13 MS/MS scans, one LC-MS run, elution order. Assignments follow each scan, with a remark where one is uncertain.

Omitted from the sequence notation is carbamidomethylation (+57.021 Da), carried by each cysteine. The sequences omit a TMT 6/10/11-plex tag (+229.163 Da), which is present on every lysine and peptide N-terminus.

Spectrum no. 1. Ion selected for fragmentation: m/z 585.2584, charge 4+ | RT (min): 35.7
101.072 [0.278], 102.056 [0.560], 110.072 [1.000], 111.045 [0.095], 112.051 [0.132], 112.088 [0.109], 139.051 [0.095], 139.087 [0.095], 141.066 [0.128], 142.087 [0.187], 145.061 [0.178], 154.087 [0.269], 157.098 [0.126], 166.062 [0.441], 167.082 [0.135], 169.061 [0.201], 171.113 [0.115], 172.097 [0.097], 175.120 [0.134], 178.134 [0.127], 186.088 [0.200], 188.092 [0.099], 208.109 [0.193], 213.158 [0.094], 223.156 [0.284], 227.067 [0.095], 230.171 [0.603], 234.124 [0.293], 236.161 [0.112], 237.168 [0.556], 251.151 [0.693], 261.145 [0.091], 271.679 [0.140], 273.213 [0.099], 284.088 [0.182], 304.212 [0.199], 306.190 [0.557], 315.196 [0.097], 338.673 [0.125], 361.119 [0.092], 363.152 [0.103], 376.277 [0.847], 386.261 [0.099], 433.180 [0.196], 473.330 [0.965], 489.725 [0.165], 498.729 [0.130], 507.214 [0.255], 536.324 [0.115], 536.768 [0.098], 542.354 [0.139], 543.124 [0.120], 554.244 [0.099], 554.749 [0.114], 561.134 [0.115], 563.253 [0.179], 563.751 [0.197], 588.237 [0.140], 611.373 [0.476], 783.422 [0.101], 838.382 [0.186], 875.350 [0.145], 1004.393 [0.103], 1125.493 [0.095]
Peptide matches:
#1 EQS[Phospho]AAMSQEAASPATVQS[Phospho]R, probability 0.15
#2 EQSAAMSQEAAS[Phospho]PATVQS[Phospho]R, probability 0.15
#3 EQS[Phospho]AAMSQEAASPAT[Phospho]VQSR, probability 0.10
#4 EQSAAMSQEAAS[Phospho]PAT[Phospho]VQSR, probability 0.10
Too few site-determining ions to place the modification firmly.
Fragment matches, taking the likeliest candidate: whole tag = 230.171, immonium E = 102.056, immonium Q = 101.072, y7 = 838.382, y9-H2O++ = 489.725, y1 = 175.120, y9++ = 498.729, immonium R-NH3 = 112.088

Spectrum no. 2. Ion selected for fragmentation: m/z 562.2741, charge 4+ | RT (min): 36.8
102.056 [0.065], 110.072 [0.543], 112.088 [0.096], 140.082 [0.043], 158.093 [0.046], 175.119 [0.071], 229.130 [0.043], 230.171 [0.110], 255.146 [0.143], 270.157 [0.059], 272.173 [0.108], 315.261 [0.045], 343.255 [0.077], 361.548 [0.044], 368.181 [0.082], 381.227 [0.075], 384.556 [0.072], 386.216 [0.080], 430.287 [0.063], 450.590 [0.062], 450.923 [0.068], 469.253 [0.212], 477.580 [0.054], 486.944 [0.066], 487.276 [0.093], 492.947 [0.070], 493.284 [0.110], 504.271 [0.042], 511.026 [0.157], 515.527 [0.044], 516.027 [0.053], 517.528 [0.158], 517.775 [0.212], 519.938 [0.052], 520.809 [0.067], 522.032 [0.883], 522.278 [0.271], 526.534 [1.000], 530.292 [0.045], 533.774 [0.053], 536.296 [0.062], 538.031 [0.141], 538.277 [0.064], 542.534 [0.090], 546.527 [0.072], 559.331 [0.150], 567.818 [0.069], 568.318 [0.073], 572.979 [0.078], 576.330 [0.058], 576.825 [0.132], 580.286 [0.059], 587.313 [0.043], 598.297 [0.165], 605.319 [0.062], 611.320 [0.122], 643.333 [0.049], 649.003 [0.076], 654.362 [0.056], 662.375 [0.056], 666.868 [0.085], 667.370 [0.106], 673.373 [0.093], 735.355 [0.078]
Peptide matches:
#1 ISENPRRS[Phospho]PTHEM[Oxidation]NPR, probability 0.90
#2 ISENPRRSPT[Phospho]HEM[Oxidation]NPR, probability 0.05
Too few site-determining ions to place the modification firmly.
Fragment matches, taking the likeliest candidate: immonium H = 110.072, y4-CH4SO = 469.253, y5-CH4SO = 598.297, b3 = 559.331, y2-NH3 = 255.146, whole tag = 230.171, y2 = 272.173, immonium R-NH3 = 112.088, b4 = 673.373, y3 = 386.216, y6-CH4SO = 735.355, b1 = 343.255, y1 = 175.119, immonium E = 102.056, b2 = 430.287, b8-H3PO4++ = 576.330, y1-NH3 = 158.093, a1 = 315.261, b7+++ = 361.548

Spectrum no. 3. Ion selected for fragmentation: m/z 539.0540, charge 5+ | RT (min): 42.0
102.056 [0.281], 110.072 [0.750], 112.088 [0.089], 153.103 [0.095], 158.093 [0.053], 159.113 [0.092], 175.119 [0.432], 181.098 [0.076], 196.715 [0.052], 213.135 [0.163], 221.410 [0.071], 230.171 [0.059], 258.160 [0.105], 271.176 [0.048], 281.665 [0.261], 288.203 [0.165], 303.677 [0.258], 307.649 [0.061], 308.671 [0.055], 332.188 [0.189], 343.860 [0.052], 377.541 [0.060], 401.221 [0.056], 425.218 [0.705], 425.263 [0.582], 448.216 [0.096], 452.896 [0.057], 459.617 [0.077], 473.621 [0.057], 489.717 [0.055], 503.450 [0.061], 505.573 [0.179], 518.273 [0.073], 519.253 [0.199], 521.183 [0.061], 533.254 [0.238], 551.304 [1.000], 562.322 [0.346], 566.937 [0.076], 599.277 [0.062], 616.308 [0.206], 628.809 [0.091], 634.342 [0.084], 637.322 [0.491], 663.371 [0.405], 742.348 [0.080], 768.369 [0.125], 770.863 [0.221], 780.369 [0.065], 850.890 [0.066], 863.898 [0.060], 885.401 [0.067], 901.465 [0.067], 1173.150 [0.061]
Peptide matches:
#1 ERREEQTDTS[Phospho]DGESVTHHIR, probability 0.45
#2 ERREEQTDT[Phospho]SDGESVTHHIR, probability 0.35
#3 ERREEQTDTSDGES[Phospho]VTHHIR, probability 0.05
Too few site-determining ions to place the modification firmly.
Fragment matches, taking the likeliest candidate: immonium H = 110.072, b8+++ = 425.218, y3 = 425.263, b8++ = 637.322, y1 = 175.119, y5 = 663.371, y4 = 562.322, immonium E = 102.056, y4++ = 281.665, y5++ = 332.188, y2 = 288.203, y3++ = 213.135, b2++ = 258.160, b8-NH3++ = 628.809, immonium R-NH3 = 112.088, y9++ = 518.273, whole tag = 230.171, y1-NH3 = 158.093, y2-NH3 = 271.176

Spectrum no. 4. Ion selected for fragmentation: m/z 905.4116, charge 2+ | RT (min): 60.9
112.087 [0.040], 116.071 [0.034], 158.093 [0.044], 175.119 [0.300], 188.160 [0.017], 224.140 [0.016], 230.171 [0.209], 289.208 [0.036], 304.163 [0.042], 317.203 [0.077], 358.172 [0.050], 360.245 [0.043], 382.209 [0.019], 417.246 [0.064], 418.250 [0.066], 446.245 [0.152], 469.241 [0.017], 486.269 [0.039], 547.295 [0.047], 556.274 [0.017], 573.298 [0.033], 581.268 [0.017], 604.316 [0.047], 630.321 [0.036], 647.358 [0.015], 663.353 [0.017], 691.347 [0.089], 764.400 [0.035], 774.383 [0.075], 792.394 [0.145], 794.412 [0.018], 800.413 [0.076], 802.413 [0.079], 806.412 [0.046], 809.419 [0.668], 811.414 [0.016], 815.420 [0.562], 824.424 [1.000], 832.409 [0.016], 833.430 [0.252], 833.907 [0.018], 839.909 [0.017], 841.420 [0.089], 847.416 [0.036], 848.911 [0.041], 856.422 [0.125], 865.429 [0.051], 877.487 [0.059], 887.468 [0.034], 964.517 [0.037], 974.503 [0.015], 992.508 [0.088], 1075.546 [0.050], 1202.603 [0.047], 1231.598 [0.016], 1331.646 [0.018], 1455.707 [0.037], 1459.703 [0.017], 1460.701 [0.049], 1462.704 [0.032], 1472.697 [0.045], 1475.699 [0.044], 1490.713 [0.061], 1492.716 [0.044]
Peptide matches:
#1 SETGSTISM[Oxidation]SS[Phospho]LER, probability 0.80
#2 SETGSTISM[Oxidation]S[Phospho]SLER, probability 0.20
Too few site-determining ions to place the modification firmly.
Fragment matches, taking the likeliest candidate: y1 = 175.119, whole tag = 230.171, b2 = 446.245, b6 = 792.394, p-H3PO4++ = 856.422, b5 = 691.347, b8 = 992.508, b1 = 317.203, b6-H2O = 774.383, a2 = 418.250, y3 = 417.246, b9-CH4SO = 1075.546, b4 = 604.316, b3 = 547.295, y1-NH3 = 158.093, y2 = 304.163, immonium R-NH3 = 112.087, y4-H3PO4 = 486.269, a8 = 964.517, a1 = 289.208, a6 = 764.400, b7-H2O = 887.468, y5-H3PO4 = 573.298, a5 = 663.353, b8-H2O = 974.503

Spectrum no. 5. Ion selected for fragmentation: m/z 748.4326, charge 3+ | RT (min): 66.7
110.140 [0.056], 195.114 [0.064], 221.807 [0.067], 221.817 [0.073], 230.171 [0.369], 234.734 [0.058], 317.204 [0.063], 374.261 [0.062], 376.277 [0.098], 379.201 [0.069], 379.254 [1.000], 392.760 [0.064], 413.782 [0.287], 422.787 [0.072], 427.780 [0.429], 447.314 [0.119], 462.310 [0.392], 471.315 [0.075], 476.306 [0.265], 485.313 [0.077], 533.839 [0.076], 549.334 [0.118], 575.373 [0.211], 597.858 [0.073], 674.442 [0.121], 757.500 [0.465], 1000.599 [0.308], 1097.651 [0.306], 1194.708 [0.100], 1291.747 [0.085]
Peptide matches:
#1 SKT[Phospho]PPPPPQTVQAK, probability 0.95
Fragment matches: b3-H3PO4++ = 379.254, b3-H3PO4 = 757.500, b4-H3PO4++ = 427.780, whole tag = 230.171, y7 = 1000.599, y8 = 1097.651, b5-H3PO4++ = 476.306, y3 = 575.373, y4 = 674.442, y2 = 447.314, y8++ = 549.334, y9 = 1194.708, y1 = 376.277, y9++ = 597.858, internal PP = 195.114, b1 = 317.204

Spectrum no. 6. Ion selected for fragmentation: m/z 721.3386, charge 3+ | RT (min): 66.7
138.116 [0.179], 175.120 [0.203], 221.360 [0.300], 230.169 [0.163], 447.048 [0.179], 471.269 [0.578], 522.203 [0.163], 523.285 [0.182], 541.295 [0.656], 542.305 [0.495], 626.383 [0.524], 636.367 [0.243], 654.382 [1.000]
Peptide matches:
#1 HSSLPTES[Phospho]DEDIAPAQR, probability 0.55
#2 HSSLPT[Phospho]ESDEDIAPAQR, probability 0.30
Too few site-determining ions to place the modification firmly.
Fragment matches, taking the likeliest candidate: b4 = 654.382, b3 = 541.295, y4 = 471.269, a4 = 626.383, y5 = 542.305, b4-H2O = 636.367, y1 = 175.120, b3-H2O = 523.285, whole tag = 230.169

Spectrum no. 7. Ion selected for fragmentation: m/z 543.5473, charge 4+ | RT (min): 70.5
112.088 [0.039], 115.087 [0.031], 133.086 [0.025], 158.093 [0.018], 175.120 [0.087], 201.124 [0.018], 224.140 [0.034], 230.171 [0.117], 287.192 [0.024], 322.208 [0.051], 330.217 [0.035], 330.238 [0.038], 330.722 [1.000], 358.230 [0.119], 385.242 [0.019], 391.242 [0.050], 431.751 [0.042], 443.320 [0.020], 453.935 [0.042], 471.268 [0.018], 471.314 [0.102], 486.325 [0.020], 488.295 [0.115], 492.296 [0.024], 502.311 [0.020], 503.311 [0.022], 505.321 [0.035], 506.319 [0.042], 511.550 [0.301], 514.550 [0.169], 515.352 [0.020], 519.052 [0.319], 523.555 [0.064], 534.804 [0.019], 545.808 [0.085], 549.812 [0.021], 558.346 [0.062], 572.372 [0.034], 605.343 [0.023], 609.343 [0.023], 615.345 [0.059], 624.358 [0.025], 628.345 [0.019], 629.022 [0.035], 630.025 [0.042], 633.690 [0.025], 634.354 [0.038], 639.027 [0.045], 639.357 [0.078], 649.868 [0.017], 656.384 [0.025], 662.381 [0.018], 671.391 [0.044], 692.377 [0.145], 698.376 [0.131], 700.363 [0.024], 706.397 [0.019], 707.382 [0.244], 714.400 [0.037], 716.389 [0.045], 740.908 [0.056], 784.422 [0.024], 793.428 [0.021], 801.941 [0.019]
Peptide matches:
#1 GALSS[Phospho]SLRDLSDAGKR, probability 0.50
#2 GALSSS[Phospho]LRDLSDAGKR, probability 0.45
Too few site-determining ions to place the modification firmly.
Fragment matches, taking the likeliest candidate: y4++ = 330.722, p-H3PO4++++ = 519.052, b12-H3PO4++ = 707.382, b2 = 358.230, whole tag = 230.171, y7++ = 488.295, b3 = 471.314, y1 = 175.120, y8++ = 545.808, b4 = 558.346, y9-NH3++ = 615.345, y4-NH3++ = 322.208, y10-H2O++ = 671.391, y10+++ = 453.935, y6++ = 431.751, immonium R-NH3 = 112.088, a2 = 330.238, b6-H3PO4 = 714.400, y3-NH3 = 572.372, b8-H3PO4++ = 492.296, b1 = 287.192, b9-H3PO4++ = 549.812, internal AGK = 486.325, y2-NH3 = 515.352, a3 = 443.320, y13-H3PO4++ = 801.941, internal LS = 201.124, y1-NH3 = 158.093, b11-H3PO4++ = 649.868

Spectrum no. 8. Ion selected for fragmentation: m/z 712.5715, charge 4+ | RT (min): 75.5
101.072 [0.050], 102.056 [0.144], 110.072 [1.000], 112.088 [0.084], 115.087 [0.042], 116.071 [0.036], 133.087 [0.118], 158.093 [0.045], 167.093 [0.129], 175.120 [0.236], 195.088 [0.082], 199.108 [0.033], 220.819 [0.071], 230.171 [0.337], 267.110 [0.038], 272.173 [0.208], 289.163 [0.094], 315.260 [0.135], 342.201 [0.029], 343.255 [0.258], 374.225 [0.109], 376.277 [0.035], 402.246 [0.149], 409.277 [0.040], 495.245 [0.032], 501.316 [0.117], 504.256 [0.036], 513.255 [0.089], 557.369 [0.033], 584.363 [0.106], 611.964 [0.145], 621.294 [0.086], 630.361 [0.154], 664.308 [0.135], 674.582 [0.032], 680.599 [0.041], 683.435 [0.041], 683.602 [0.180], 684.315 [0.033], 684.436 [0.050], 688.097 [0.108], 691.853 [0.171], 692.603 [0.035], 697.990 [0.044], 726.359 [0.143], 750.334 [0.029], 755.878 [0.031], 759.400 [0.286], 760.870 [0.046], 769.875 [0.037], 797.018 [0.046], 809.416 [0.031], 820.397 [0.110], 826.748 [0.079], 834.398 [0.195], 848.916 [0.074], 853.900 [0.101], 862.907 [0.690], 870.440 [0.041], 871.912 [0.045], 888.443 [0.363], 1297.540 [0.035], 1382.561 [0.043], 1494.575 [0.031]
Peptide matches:
#1 LPENGGNRAEDS[Phospho]SEGHEEEVLGGR, probability 0.75
#2 LPENGGNRAEDSS[Phospho]EGHEEEVLGGR, probability 0.10
Too few site-determining ions to place the modification firmly.
Fragment matches, taking the likeliest candidate: immonium H = 110.072, b15-H3PO4++ = 862.907, y8 = 888.443, whole tag = 230.171, y7 = 759.400, b1 = 343.255, y1 = 175.120, b14-H3PO4++ = 834.398, b11++ = 691.853, y6 = 630.361, y4 = 402.246, immonium E = 102.056, b12-H3PO4++ = 726.359, a1 = 315.260, internal GH-CO = 167.093, y5 = 501.316, y3 = 289.163, y9++ = 513.255, immonium R-NH3 = 112.088, internal GH = 195.088, y1-NH3 = 158.093, y8-H2O = 870.440, internal HE = 267.110, b13-H3PO4++ = 769.875, y13-H3PO4++ = 684.315, internal EVL = 342.201

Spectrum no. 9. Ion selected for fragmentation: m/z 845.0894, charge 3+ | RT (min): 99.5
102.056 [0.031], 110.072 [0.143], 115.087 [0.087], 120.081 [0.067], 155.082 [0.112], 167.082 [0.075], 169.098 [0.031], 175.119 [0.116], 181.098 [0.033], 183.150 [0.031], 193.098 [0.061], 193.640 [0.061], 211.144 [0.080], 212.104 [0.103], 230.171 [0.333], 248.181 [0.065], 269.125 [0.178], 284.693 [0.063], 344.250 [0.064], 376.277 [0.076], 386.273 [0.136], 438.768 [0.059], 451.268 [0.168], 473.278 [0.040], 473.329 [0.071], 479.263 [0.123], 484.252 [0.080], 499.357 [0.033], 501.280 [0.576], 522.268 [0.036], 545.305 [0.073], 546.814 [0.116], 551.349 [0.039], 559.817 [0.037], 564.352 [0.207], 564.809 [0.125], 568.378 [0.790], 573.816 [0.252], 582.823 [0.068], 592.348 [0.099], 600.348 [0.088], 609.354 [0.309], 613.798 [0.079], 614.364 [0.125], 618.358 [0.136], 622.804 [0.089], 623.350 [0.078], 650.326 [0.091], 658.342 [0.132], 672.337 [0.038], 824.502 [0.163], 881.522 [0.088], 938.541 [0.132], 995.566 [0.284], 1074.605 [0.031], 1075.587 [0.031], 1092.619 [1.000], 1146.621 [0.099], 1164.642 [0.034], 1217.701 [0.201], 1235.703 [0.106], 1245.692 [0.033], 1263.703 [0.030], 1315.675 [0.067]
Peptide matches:
#1 RLS[Phospho]PPGGS[Phospho]GSGVPGGGPLLPTAGR, probability 0.85
#2 RLS[Phospho]PPGGSGS[Phospho]GVPGGGPLLPTAGR, probability 0.10
Too few site-determining ions to place the modification firmly.
Fragment matches, taking the likeliest candidate: y12 = 1092.619, b3-H3PO4 = 568.378, y5 = 501.280, whole tag = 230.171, y11 = 995.566, internal PGGG = 269.125, y8 = 824.502, b1 = 386.273, y10 = 938.541, y6 = 614.364, internal PGGGPL = 479.263, y12++ = 546.814, y1 = 175.119, internal PG = 155.082, internal PGG = 212.104, b11-H3PO4++ = 622.804, y9 = 881.522, internal PL = 211.144, y5-NH3 = 484.252, b3-H3PO4++ = 284.693, b1++ = 193.640, b7-H3PO4++ = 438.768, b12-H3PO4++ = 672.337, b8-H3PO4++ = 522.268, b2 = 499.357, y12-NH3 = 1075.587, y12-H2O = 1074.605, internal PL-CO = 183.150

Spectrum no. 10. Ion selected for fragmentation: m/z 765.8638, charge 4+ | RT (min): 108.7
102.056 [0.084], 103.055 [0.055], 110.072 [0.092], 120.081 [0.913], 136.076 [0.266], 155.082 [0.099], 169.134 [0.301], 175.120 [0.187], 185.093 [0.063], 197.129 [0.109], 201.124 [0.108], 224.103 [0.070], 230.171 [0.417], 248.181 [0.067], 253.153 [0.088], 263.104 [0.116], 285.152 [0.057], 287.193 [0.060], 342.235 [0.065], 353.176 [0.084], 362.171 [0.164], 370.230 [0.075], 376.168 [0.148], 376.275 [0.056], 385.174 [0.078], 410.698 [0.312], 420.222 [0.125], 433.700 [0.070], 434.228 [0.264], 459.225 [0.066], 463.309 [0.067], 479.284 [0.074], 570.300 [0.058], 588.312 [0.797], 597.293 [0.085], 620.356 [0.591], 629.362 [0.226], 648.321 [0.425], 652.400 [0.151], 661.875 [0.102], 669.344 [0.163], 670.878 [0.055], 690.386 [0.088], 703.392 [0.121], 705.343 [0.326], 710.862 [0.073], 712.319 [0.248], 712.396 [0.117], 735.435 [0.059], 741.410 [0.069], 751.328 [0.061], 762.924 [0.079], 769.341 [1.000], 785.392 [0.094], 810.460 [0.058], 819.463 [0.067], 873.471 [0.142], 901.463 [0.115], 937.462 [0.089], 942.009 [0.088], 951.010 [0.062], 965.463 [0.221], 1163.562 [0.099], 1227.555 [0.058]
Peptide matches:
#1 GM[Oxidation]YDGPVFDLTTT[Phospho]PKGGT[Phospho]PAGSTR, probability 0.65
#2 GM[Oxidation]YDGPVFDLTT[Phospho]TPKGGT[Phospho]PAGSTR, probability 0.15
#3 GM[Oxidation]YDGPVFDLT[Phospho]TTPKGGT[Phospho]PAGSTR, probability 0.15
Too few site-determining ions to place the modification firmly.
Fragment matches, taking the likeliest candidate: b5 = 769.341, immonium F = 120.081, y6 = 588.312, y11-H3PO4++ = 620.356, b4-CH4SO = 648.321, whole tag = 230.171, b5-CH4SO = 705.343, internal PV-CO = 169.134, immonium Y = 136.076, b2 = 434.228, b4 = 712.319, b7 = 965.463, y1 = 175.120, internal VFD = 362.171, y11++ = 669.344, y4 = 420.222, internal FD = 263.104, b7-CH4SO = 901.463, internal PV = 197.129, b9-CH4SO = 1163.562, internal GP = 155.082, y9-H3PO4 = 785.392, a7 = 937.462, b3 = 597.293, b2-CH4SO = 370.230, y12-H3PO4++ = 710.862, internal PVFD = 459.225, b5-H2O = 751.328, b1 = 287.193, y6-H2O = 570.300, b9 = 1227.555

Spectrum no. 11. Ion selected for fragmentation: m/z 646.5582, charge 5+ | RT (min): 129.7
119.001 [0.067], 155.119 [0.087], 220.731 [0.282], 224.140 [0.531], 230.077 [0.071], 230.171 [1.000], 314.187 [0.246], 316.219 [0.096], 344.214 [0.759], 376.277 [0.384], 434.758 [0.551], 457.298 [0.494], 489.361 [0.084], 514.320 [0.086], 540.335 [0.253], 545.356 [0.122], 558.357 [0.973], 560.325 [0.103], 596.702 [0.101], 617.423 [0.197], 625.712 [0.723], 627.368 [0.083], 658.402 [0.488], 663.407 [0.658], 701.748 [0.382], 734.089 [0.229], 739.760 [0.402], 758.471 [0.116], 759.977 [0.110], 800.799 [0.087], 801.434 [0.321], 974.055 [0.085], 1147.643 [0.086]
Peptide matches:
#1 NLTS[Phospho]SSLNDISDKPEKDQLK, probability 0.50
#2 NLT[Phospho]SSSLNDISDKPEKDQLK, probability 0.20
#3 NLTSS[Phospho]SLNDISDKPEKDQLK, probability 0.15
#4 NLTSSS[Phospho]LNDISDKPEKDQLK, probability 0.10
Too few site-determining ions to place the modification firmly.
Fragment matches, taking the likeliest candidate: whole tag = 230.171, y8+++ = 558.357, b1 = 344.214, y10+++ = 625.712, y11+++ = 663.407, b2 = 457.298, y7++ = 658.402, y13+++ = 739.760, y1 = 376.277, y12+++ = 701.748, b6-H3PO4 = 801.434, b3-H2O = 540.335, y3 = 617.423, y5++ = 545.356, internal SDK = 560.325, y9+++ = 596.702, a1 = 316.219, y2 = 489.361, b4-H3PO4 = 627.368, internal ND = 230.077

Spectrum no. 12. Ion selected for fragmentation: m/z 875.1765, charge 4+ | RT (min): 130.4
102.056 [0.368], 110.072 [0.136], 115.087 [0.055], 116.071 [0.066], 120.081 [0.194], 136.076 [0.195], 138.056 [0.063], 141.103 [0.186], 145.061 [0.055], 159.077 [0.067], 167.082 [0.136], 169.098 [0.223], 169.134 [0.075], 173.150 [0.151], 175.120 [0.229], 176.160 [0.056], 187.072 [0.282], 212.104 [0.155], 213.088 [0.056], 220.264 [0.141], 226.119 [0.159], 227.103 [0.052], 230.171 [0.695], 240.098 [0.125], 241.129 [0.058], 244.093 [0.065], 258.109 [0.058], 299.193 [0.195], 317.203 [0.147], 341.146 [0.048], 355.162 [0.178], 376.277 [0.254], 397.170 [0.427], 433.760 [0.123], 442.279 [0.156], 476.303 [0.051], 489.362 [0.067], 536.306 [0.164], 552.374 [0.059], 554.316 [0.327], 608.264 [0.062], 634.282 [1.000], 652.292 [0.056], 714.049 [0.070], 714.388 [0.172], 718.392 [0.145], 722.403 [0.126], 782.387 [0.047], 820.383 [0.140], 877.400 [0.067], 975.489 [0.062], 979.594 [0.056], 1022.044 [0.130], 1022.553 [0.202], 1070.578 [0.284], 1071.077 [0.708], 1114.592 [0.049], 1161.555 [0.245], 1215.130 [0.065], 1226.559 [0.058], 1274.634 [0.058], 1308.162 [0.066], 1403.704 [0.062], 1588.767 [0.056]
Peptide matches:
#1 S[Phospho]PGTPAGEGSGSPPKWQIGEQEFEALM[Oxidation]R, probability 0.80
#2 SPGT[Phospho]PAGEGSGSPPKWQIGEQEFEALM[Oxidation]R, probability 0.05
Too few site-determining ions to place the modification firmly.
Fragment matches, taking the likeliest candidate: b4-H2O = 634.282, whole tag = 230.171, b1 = 397.170, immonium E = 102.056, b4-H3PO4 = 554.316, y10-CH4SO = 1161.555, y1 = 175.120, immonium F = 120.081, internal PAGE = 355.162, internal PAG = 226.119, y4-CH4SO = 442.279, y6-CH4SO = 718.392, b6 = 820.383, b6-H3PO4 = 722.403, internal AGE-H2O = 240.098, b7 = 877.400, internal GEG = 244.093, y8-CH4SO = 975.489, internal PPK = 552.374, internal AGE = 258.109, y11-CH4SO = 1274.634, internal PPKWQI = 979.594, b26++ = 1588.767, b4 = 652.292, y6 = 782.387

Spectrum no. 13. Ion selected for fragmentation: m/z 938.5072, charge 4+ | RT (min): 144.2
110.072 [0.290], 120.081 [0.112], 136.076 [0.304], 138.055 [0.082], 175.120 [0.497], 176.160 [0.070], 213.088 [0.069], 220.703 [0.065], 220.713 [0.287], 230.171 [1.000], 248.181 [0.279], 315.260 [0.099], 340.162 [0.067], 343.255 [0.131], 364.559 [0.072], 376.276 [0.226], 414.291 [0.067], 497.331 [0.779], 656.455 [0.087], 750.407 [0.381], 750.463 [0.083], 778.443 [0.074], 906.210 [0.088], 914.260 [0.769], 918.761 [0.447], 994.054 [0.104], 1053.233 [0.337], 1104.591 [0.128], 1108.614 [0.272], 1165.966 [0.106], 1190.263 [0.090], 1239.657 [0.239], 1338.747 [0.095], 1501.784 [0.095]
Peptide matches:
#1 LAT[Phospho]PEDKQDIDKQYVGFATLPNQVHR, probability 0.90
Fragment matches: whole tag = 230.171, b3-H3PO4 = 497.331, y1 = 175.120, y6 = 750.407, immonium Y = 136.076, immonium H = 110.072, y11 = 1239.657, b1 = 343.255, immonium F = 120.081, y15++ = 994.054, a1 = 315.260, y12 = 1338.747, y13 = 1501.784, internal PNQ = 340.162, b2 = 414.291

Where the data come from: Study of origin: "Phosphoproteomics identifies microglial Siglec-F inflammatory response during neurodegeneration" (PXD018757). Species of origin: Mus musculus. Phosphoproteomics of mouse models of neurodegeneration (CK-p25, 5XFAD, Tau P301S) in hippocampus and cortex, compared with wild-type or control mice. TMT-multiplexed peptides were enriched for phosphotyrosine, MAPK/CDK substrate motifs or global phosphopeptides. Conditions of this sample: method: TMT labelled, phosphopeptide enrichment, LC-MS/MS. The proteins underwent trypsin digestion. MS/MS fragmentation: HCD.